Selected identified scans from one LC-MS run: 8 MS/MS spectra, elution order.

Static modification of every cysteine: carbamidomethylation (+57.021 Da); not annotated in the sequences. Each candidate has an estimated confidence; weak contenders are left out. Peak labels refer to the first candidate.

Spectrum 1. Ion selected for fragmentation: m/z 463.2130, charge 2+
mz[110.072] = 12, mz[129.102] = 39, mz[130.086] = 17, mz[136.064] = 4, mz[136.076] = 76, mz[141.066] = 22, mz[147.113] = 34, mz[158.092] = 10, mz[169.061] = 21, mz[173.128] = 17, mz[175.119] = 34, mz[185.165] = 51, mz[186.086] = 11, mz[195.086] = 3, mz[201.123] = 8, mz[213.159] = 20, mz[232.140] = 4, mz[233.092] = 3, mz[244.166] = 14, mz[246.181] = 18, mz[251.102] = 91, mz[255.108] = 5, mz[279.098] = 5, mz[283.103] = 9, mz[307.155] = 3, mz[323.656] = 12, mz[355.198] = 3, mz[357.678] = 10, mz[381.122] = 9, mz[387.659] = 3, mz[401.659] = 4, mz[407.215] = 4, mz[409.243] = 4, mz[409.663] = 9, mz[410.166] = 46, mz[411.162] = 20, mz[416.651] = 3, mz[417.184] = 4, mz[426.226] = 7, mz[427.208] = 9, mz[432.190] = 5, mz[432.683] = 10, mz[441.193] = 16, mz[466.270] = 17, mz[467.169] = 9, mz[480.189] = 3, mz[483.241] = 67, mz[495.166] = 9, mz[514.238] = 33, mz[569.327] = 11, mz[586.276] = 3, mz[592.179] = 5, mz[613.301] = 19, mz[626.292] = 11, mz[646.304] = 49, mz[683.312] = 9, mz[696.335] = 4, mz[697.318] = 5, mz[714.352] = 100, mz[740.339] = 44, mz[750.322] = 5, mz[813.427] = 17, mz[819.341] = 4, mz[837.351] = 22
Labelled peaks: {"y1": 147.11, "y2": 246.18, "y3": 409.24, "y4": 466.27, "y5": 626.29, "y6": 683.31, "y7": 740.34, "b2": 186.09, "y1-18": 129.10, "y1-17": 130.09, "y8-17": 837.35, "b2-17": 169.06, "b4-17": 283.10, "a2": 158.09, "int(CGY)": 381.12, "int(CGYV)": 480.19, "immonium Y": 136.08}
Candidate sequences:
- ANGGCGYVK (almost certain, 99%)
Mods: only the fixed ones
Theoretical neutral mass: 924.4124 Da
Residues whose order the peaks leave open: A1-N2

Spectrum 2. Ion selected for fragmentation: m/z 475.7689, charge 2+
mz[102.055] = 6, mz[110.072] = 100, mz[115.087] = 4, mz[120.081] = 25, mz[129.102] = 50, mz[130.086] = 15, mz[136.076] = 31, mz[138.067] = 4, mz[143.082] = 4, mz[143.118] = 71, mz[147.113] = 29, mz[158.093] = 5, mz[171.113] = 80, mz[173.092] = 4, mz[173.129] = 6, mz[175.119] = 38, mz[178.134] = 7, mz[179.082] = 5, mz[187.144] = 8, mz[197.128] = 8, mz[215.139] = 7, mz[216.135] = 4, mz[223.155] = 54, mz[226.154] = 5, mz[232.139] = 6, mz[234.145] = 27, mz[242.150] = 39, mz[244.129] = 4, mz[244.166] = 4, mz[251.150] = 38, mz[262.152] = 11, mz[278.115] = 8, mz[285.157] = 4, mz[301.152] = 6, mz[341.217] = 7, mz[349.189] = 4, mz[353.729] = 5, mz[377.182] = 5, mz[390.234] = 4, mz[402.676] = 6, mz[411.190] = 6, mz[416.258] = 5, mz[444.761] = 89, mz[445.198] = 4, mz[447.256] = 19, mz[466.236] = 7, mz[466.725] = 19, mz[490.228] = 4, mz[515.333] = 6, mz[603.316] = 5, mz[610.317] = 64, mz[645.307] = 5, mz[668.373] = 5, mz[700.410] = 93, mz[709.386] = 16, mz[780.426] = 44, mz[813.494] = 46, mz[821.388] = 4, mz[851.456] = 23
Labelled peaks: {"y1": 147.11, "y2": 234.15, "y4": 390.23, "y5": 447.26, "y6": 610.32, "y7": 709.39, "y8": 780.43, "y9": 851.46, "b2": 171.11, "b3": 242.15, "b4": 341.22, "y1-18": 129.10, "y1-17": 130.09, "y2-18": 216.14, "a2": 143.12, "int(GVS)": 244.13, "int(YGG)": 278.12, "int(GGVS)": 301.15, "int(VYGG)": 377.18, "immonium Y": 136.08}
Candidate sequences:
- VAAVYGGVSK (almost certain, 99%)
Mods: none
Theoretical neutral mass: 949.5233 Da
Residues whose order the peaks leave open: G7-V8
Likely also present: HLGQVAIGR (2+), giving y1 175.12, y2 232.14, b2 251.15, y4 416.26, y5 515.33, y7 700.41, y8 813.49

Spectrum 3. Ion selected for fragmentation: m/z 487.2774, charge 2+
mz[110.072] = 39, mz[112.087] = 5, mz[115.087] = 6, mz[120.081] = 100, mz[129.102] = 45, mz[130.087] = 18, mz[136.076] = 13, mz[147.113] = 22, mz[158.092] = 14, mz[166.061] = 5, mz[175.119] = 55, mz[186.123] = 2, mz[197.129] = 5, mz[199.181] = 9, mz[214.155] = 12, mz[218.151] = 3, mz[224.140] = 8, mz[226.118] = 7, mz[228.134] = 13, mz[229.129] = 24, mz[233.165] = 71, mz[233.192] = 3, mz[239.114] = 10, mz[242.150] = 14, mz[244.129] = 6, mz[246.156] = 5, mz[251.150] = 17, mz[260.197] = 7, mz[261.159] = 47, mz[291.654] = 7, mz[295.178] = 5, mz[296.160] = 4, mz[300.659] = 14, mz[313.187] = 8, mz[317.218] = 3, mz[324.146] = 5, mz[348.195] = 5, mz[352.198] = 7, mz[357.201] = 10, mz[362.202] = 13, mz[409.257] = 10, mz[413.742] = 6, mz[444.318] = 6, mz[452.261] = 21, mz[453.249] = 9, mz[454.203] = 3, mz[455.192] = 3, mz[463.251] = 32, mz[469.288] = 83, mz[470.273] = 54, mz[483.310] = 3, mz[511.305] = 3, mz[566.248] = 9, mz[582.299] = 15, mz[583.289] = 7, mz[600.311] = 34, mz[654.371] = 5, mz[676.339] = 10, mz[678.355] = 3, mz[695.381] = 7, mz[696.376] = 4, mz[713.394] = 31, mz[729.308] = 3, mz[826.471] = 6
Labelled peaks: {"y1": 147.11, "y3": 362.20, "y4": 463.25, "y5": 600.31, "y5(2+)": 300.66, "y7": 826.47, "y7(2+)": 413.74, "b2": 261.16, "b4": 511.31, "b6": 713.39, "b6(2+)": 357.20, "y1-18": 129.10, "y1-17": 130.09, "y2-17": 244.13, "y5-18": 582.30, "y5-17": 583.29, "y5-18(2+)": 291.65, "y6-17": 696.38, "b6-18": 695.38, "b6-18(2+)": 348.20, "a2": 233.17, "a4": 483.31, "int(HT)": 239.11, "int(IH)": 251.15, "int(IHT)": 352.20, "int(IHTT)": 453.25, "int(HTTN)": 454.20, "immonium H": 110.07, "immonium F": 120.08}
Candidate sequences:
- FLIHTTNK (almost certain, 99%)
Mods: none
Theoretical neutral mass: 972.5393 Da
Residues whose order the peaks leave open: none

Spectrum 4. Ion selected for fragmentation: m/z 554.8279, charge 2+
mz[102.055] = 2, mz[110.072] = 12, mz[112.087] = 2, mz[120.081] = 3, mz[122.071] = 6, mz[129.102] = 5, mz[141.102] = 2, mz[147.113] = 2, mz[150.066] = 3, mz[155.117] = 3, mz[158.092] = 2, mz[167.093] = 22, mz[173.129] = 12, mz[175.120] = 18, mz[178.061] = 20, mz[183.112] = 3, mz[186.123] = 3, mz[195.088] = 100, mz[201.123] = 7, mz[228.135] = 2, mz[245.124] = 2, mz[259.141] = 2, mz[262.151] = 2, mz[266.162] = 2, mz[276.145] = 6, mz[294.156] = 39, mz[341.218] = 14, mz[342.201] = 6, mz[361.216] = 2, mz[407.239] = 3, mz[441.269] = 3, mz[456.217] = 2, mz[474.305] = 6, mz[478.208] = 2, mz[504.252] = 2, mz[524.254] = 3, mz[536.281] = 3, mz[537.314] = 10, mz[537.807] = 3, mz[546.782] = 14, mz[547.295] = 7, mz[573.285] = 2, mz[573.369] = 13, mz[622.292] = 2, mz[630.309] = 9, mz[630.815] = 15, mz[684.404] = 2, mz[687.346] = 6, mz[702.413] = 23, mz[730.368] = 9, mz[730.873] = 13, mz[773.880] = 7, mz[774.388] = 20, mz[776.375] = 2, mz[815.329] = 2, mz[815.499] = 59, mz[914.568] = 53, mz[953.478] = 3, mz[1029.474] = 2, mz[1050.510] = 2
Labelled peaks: {"y1": 175.12, "y2": 262.15, "y3": 361.22, "y4": 474.31, "y5": 573.37, "y6": 702.41, "y7": 815.50, "y8": 914.57, "b2": 195.09, "b3": 294.16, "b4": 407.24, "b5": 536.28, "y1-17": 158.09, "y2-17": 245.12, "y6-18": 684.40, "b3-18": 276.15, "a2": 167.09, "a3": 266.16, "int(VLE)": 342.20, "int(VLEV)": 441.27, "immonium E": 102.06, "immonium H": 110.07, "immonium R-17": 112.09}
Candidate sequences:
- GHVLEVIVSR (almost certain, 99%)
Mods: none
Theoretical neutral mass: 1107.6400 Da
Residues whose order the peaks leave open: G1-H2

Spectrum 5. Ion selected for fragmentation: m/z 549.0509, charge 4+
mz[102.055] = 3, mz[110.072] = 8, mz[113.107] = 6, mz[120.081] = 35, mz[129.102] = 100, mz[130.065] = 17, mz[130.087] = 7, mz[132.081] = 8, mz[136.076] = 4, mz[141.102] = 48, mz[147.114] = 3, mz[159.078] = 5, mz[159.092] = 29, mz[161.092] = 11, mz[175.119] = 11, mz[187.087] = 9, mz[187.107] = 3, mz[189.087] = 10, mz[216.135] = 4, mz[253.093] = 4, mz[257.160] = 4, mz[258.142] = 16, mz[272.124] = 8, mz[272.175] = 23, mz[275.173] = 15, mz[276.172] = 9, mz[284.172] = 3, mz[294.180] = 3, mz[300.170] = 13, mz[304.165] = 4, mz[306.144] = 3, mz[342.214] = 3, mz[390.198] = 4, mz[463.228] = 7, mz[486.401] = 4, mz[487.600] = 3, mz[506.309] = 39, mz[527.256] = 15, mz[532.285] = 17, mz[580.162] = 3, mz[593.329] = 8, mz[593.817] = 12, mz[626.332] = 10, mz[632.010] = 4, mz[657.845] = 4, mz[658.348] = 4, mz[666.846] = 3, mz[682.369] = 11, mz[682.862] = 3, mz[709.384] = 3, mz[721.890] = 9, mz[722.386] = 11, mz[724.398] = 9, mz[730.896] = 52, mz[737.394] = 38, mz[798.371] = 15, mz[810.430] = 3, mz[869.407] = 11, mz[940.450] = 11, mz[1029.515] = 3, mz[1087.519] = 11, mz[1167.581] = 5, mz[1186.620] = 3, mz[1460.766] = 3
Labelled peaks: {"y1": 147.11, "y2": 275.17, "y3": 390.20, "y4": 527.26, "y6": 737.39, "y12(2+)": 682.37, "y13(2+)": 730.90, "y13(3+)": 487.60, "y17(3+)": 632.01, "b2": 300.17, "y1-18": 129.10, "y1-17": 130.09, "y2-18": 257.16, "y2-17": 258.14, "y3-17(2+)": 187.09, "y13-18(2+)": 721.89, "y13-17(2+)": 722.39, "a2": 272.18, "int(PPV)": 294.18, "int(TGF)": 306.14, "int(PIHD)": 463.23, "immonium H": 110.07, "immonium F": 120.08, "immonium W": 159.09}
Candidate sequences:
- IWTGFKPPVTNSKPIHDQK (highly likely, 90%)
Mods: none
Theoretical neutral mass: 2192.1742 Da
Residues whose order the peaks leave open: I1-W2, T3-K6, P8-K13, P14-I15

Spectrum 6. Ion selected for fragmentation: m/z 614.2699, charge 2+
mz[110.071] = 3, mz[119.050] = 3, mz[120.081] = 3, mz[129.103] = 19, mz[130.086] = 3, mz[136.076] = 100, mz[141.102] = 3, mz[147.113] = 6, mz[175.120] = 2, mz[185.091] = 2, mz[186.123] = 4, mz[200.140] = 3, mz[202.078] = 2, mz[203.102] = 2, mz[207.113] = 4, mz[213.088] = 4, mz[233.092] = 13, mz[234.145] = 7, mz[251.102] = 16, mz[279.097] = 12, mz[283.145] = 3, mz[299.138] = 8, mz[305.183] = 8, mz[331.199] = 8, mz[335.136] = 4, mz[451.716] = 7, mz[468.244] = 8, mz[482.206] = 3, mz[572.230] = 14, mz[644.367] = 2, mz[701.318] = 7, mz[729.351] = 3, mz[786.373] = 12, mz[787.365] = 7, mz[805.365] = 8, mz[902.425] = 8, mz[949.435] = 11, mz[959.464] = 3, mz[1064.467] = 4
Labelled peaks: {"y1": 147.11, "y2": 234.15, "y3": 305.18, "y4": 468.24, "y6": 729.35, "y7": 786.37, "y8": 949.44, "y9": 1064.47, "b2": 279.10, "y1-18": 129.10, "y1-17": 130.09, "a2": 251.10, "int(YGN)": 335.14, "int(YGNF)": 482.21, "immonium F": 120.08, "immonium Y": 136.08}
Candidate sequences:
- YDYGNFYASK (almost certain, 99%)
Mods: none
Theoretical neutral mass: 1226.5244 Da
Source protein: Beta-fructofuranosidase (SHCRBa_119_J13_R_30, A0A059Q2Q8)
Residues whose order the peaks leave open: N5-F6

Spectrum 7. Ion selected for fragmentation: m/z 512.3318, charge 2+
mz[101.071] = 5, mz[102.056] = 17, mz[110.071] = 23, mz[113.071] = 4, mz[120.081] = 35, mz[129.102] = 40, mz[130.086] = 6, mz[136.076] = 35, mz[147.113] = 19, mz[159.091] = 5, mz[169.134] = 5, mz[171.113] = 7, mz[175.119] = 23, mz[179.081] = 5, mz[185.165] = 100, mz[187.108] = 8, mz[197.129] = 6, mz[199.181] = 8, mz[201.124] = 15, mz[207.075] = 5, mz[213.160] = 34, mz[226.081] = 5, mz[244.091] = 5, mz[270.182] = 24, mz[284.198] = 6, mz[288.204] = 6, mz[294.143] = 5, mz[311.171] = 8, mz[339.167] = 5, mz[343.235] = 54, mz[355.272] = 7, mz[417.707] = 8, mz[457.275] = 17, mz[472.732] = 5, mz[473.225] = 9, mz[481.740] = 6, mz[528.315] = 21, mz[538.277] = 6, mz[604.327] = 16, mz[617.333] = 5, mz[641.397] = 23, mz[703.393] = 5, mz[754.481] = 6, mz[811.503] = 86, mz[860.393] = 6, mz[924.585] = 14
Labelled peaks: {"y1": 147.11, "y3": 343.24, "y4": 457.28, "y5": 528.32, "y6": 641.40, "y7": 754.48, "y8": 811.50, "y9": 924.59, "b2": 213.16, "b3": 270.18, "y1-18": 129.10, "y1-17": 130.09, "a2": 185.17, "int(PV-28)": 169.13, "int(LG)": 171.11, "int(PV)": 197.13, "int(LGL)": 284.20, "int(NPV)": 311.17}
Candidate sequences:
- VLGLIANPVK (almost certain, 99%)
Mods: none
Theoretical neutral mass: 1022.6488 Da
Residues whose order the peaks leave open: P8-V9

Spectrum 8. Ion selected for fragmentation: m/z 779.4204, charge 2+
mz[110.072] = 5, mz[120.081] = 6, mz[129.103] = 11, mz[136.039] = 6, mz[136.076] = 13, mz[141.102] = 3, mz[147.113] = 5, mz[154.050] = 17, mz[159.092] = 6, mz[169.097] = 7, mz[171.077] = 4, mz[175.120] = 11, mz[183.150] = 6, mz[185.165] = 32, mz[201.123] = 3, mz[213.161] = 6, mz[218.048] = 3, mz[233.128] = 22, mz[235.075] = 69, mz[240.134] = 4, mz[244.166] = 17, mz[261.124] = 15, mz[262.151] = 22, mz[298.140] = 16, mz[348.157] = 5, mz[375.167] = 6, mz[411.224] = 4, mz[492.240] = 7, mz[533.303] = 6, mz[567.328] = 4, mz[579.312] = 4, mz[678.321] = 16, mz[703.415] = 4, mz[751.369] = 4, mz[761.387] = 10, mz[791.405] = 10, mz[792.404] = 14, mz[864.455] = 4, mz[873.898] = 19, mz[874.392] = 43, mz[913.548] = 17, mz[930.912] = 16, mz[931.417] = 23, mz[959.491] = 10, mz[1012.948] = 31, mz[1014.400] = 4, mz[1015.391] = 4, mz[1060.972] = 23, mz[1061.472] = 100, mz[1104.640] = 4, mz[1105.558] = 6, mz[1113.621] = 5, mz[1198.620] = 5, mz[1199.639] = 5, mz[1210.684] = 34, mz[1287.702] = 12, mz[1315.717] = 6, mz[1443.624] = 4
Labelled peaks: {"y1": 147.11, "y4": 533.30, "y6": 703.42, "y8": 913.55, "y10": 1113.62, "y11": 1210.68, "b2": 235.08, "b3": 348.16, "y1-18": 129.10, "b2-64": 171.08, "immonium W": 159.09}
Candidate sequences:
- SM(ox)LPAEPIAVWTVK (almost certain, 99%)
Mods: oxidation on M2
Theoretical neutral mass: 1556.8273 Da
Residues whose order the peaks leave open: S1-M2, A5-E6, P7-I8, A9-V10, W11-V13

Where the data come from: Cleavage enzyme: trypsin. Recorded on Q Exactive.